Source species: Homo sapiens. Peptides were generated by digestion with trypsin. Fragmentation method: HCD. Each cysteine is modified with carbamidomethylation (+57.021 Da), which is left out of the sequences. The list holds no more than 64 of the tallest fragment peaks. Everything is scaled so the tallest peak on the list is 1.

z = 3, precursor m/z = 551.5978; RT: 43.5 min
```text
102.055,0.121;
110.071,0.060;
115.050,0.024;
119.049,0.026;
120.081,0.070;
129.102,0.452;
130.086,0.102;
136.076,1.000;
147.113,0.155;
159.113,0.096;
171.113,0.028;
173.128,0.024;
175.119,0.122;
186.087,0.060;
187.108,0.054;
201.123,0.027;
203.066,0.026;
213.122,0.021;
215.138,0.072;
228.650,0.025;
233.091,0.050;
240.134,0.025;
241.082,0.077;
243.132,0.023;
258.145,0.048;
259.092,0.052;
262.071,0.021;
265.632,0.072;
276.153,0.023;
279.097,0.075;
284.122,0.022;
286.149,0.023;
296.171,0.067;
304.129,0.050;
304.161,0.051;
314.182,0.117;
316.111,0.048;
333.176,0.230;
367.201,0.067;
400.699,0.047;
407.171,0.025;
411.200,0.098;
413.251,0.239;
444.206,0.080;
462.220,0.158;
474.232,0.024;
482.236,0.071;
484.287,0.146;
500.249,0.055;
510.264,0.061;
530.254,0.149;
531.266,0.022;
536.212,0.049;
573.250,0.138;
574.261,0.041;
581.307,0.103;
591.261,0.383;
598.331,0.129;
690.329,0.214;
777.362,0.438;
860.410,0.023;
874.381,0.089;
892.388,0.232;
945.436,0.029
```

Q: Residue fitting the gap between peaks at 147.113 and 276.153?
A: The step is 129.040; glutamate (E) has residue mass 129.043 and matches it.

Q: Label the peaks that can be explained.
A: [(102.06, "Imm-E"), (115.05, "b_2"), (129.10, "y_1-H2O"), (130.09, "y_1-NH3"), (136.08, "Imm-Y"), (147.11, "y_1"), (159.11, "int SV-CO"), (171.11, "int AV"), (186.09, "int AN"), (187.11, "int SV"), (203.07, "int DS"), (241.08, "int EE-H2O"), (258.15, "y_2-H2O"), (259.09, "int EE"), (276.15, "y_2"), (279.10, "int YD"), (296.17, "b_4-H2O"), (314.18, "b_4"), (316.11, "int EEG"), (333.18, "y_3"), (413.25, "b_5"), (444.21, "y_4-H2O"), (462.22, "y_4"), (484.29, "b_6"), (573.25, "y_5-H2O"), (581.31, "b_7-NH3"), (591.26, "y_5"), (598.33, "b_7"), (690.33, "y_6"), (777.36, "y_7"), (874.38, "y_8-H2O"), (892.39, "y_8"), (945.44, "b_10-H2O")]

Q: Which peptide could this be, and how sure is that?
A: GGKAVANYDSVEEGEK - secure

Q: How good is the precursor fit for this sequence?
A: A theoretical m/z of 551.5969 puts the error at +1.6 ppm.

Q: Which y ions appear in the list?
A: y1, y2, y3, y4, y5, y6, y7 and y8.

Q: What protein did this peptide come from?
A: Peroxisomal multifunctional enzyme type 2 (HSD17B4, P51659), residues 66 to 81.

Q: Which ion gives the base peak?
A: The annotation at m/z 136.076 is Imm-Y, which stands for the immonium ion of tyrosine.